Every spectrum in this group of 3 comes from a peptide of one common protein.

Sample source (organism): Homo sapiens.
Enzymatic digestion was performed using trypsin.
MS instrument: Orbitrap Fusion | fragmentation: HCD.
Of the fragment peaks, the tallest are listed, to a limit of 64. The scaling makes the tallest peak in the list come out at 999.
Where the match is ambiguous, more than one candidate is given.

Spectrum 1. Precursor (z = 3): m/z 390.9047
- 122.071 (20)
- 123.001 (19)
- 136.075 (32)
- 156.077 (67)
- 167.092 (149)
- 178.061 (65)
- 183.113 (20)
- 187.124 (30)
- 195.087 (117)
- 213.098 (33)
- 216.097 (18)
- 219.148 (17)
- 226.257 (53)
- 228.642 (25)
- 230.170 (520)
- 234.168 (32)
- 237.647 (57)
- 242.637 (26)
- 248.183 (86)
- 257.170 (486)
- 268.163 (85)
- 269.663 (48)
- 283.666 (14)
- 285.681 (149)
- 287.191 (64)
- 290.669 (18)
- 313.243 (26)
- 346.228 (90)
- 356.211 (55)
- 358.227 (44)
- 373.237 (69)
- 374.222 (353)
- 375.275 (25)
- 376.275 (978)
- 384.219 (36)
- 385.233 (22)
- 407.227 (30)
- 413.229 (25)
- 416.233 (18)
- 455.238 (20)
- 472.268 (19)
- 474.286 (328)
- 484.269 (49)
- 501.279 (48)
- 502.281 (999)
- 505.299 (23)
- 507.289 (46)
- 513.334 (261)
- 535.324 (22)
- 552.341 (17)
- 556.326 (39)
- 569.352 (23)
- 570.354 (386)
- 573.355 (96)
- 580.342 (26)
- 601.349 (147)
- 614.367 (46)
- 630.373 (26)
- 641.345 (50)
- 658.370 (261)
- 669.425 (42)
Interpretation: [TMT6plex]-GSQVGHK[TMT6plex] (confidence 0.99)
Fragment ions:
y1+ 376.275
y2+ 513.334
y2++ 257.170
y3+ 570.354
y3++ 285.681
y4+ 669.425
b1+ 287.191
b2+ 374.222
b3+ 502.281
b4+ 601.349
b5+ 658.370
y3-H2O+ 552.341
b2-H2O+ 356.211
b3-H2O+ 484.269
b5-NH3+ 641.345
a2+ 346.228
a3+ 474.286
a4+ 573.355
a5+ 630.373
precursor-NH3+++ 385.233
internal GH-CO 167.092
internal GH 195.087
internal SQ 216.097
intact tag 230.170

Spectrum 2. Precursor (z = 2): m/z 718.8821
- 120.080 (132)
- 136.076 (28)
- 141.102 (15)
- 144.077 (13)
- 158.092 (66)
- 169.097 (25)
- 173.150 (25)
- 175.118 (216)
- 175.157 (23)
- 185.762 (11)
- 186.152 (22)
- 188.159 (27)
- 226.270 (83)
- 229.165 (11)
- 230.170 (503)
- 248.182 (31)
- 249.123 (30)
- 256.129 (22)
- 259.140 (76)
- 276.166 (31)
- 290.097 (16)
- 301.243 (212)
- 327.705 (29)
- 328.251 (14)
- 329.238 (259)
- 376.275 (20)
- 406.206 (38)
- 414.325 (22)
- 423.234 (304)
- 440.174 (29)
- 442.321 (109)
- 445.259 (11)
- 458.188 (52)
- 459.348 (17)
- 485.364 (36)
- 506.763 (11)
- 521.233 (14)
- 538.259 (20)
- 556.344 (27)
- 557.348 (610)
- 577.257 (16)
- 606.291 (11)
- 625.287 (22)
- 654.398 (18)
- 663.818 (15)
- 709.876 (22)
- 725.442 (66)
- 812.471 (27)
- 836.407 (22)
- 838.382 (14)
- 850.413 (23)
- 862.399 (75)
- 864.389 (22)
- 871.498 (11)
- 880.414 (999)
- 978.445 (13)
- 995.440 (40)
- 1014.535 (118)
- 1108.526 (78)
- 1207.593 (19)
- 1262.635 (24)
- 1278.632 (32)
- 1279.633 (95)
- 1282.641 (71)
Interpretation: [TMT6plex]-VLDPASSDFTR (confidence 0.99)
Fragment ions:
y1+ 175.118
y2+ 276.166
y3+ 423.234
y4+ 538.259
y5+ 625.287
y8+ 880.414
y9+ 995.440
y10+ 1108.526
b1+ 329.238
b2+ 442.321
b3+ 557.348
b4+ 654.398
b5+ 725.442
b6+ 812.471
b8+ 1014.535
b10+ 1262.635
y1-NH3+ 158.092
y2-NH3+ 259.140
y3-NH3+ 406.206
y4-NH3+ 521.233
y8-H2O+ 862.399
a1+ 301.243
a2+ 414.325
precursor-H2O++ 709.876
internal PA-CO 141.102
internal PA 169.097
internal FT 249.123
internal PAS 256.129
internal SSD 290.097
internal PASSD 458.188
F immonium 120.080
intact tag 230.170

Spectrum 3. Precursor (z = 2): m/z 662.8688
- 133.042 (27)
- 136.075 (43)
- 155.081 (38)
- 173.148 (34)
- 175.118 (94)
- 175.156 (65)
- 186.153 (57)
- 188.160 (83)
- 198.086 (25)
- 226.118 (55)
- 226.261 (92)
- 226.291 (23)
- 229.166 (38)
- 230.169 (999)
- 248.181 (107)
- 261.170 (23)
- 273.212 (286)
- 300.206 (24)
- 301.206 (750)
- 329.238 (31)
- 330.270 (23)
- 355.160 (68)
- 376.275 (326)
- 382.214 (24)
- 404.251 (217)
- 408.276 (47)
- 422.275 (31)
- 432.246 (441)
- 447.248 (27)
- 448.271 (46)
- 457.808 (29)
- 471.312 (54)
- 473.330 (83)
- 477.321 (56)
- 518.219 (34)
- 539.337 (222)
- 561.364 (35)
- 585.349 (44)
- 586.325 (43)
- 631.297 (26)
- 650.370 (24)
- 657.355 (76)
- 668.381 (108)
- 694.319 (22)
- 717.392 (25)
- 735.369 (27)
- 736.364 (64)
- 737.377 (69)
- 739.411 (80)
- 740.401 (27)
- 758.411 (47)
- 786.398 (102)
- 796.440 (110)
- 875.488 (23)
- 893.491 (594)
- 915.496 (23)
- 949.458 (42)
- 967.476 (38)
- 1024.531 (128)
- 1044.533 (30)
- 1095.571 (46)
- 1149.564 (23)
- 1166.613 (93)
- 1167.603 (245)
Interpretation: [TMT6plex]-AMPGAEYK[TMT6plex] (confidence 0.99)
Fragment ions:
y1+ 376.275
y2+ 539.337
y3+ 668.381
y4+ 739.411
y5+ 796.440
y6+ 893.491
y6++ 447.248
y7+ 1024.531
b1+ 301.206
b2+ 432.246
b4+ 586.325
b5+ 657.355
b6+ 786.398
b7+ 949.458
y3-H2O+ 650.370
y6-H2O+ 875.488
a1+ 273.212
a2+ 404.251
internal PG 155.081
internal PGA 226.118
internal PGAE 355.160
internal PGAEY 518.219
Y immonium 136.075
intact tag 230.169

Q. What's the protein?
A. RRP12-like protein (RRP12, Q5JTH9).

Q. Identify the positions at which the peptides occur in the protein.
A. VLDPASSDFTR (740-750), AMPGAEYK (1227-1234), GSQVGHK (1283-1289).

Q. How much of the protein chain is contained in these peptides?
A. 2% coverage, from 26 of 1297 residues.